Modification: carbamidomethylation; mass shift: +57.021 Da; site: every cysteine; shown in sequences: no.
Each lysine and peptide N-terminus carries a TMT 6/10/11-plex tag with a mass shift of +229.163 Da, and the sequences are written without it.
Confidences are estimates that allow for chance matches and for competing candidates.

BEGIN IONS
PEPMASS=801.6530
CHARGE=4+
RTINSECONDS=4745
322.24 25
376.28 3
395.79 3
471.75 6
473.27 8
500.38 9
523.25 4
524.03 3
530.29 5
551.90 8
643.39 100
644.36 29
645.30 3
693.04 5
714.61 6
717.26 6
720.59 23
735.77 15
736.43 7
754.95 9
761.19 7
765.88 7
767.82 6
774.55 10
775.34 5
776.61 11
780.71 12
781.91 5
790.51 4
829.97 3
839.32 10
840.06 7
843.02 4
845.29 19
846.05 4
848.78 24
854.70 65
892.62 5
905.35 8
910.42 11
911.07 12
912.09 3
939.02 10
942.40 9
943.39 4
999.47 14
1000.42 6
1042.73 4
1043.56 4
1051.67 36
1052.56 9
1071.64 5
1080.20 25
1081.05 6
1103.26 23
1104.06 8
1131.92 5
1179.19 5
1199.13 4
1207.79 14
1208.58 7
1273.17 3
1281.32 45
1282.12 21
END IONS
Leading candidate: GNSGGDGPAGPP[Oxidation]GERGPNGPQGPTGFP[Oxidation]GPK - 60%; alternatively another sequence or form - 40%
Precursor neutral mass: 3202.583 Da
Annotation: y4^2 = 322.24; y1 = 376.28; y5^2 = 395.79; y2 = 473.27; b10^2 = 500.38; y8^2 = 523.25; y3 = 530.29; y9^2 = 551.90; y4 = 643.39; y4 M+1 = 644.36; y12^2 = 693.04; b6 = 717.26; y20^3 = 735.77; y21^3 = 754.95; b7 = 774.55; b15^2 = 776.61; y5 = 790.51; y16^2 = 905.35; b18^2 = 910.42; b19^2 = 939.02; b9 = 942.40; b9 M+1 = 943.39; b10 = 999.47; b10 M+1 = 1000.42; b21^2 = 1051.67; b22^2 = 1080.20; y20^2 = 1103.26; b24^2 = 1179.19; b25^2 = 1207.79; b26^2 = 1281.32

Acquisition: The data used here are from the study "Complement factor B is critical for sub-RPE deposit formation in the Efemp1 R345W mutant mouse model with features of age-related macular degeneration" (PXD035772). Taxonomy: Mus musculus. Enzymatic digestion was performed using trypsin. Instrument: Orbitrap Fusion Lumos; fragmentation: CID. The fragment scans are low resolution (about ±0.5 m/z).